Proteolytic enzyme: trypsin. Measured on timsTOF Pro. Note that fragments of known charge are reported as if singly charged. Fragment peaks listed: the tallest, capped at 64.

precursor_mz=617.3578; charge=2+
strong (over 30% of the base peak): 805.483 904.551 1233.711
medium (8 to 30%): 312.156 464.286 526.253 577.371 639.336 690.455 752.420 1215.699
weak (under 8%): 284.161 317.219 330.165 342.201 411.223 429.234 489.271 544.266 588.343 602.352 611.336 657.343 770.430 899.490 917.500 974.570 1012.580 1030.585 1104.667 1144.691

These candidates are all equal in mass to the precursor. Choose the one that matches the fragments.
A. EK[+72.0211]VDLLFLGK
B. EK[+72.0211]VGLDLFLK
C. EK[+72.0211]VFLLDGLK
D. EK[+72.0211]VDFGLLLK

A, i.e. EK[+72.0211]VDLLFLGK. Count the b and y ions that match: 14 for A, 5 for B, 7 for C and 7 for D.

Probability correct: 90%
Fragment matches:
1233.711,parent
904.551,y8
805.483,y7
464.286,y4
312.156,b2-H2O
639.336,b5-H2O
526.253,b4-H2O
577.371,y5
752.420,b6-H2O
690.455,y6
411.223,b3-H2O
330.165,b2
899.490,b7-H2O
770.430,b6
317.219,y3
1104.667,y9
429.234,b3
657.343,b5
1012.580,b8-H2O
917.500,b7
489.271,internal DLLF
544.266,b4
1030.585,b8
342.201,internal DLL